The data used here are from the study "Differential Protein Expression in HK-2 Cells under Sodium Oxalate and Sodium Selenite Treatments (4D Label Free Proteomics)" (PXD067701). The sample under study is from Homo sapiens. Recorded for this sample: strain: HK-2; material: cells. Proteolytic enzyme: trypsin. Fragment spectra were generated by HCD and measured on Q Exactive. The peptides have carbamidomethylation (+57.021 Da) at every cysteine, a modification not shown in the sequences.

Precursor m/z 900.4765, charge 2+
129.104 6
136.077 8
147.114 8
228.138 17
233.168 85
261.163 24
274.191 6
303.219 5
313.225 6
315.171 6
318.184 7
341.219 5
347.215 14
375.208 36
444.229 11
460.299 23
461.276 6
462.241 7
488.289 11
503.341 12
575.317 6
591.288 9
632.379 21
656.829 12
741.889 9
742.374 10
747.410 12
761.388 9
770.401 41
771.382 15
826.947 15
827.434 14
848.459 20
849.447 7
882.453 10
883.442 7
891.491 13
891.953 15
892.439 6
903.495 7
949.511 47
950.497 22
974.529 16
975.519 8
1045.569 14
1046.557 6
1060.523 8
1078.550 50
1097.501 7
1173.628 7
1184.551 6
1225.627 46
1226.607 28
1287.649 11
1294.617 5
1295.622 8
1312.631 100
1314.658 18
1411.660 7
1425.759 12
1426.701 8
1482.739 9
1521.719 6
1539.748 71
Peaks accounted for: 826.947 is y17-H2O++ | 827.434 is y17-NH3++ | 891.953 is prec-NH3++ | 903.495 is y8 | 974.529 is y9 | 1045.569 is y10 | 1173.628 is y11
Candidate: EAAAGLNQAATELVQASR
Probability correct: 0.70
Could also be: none in contention
Observed mass: 1798.938 Da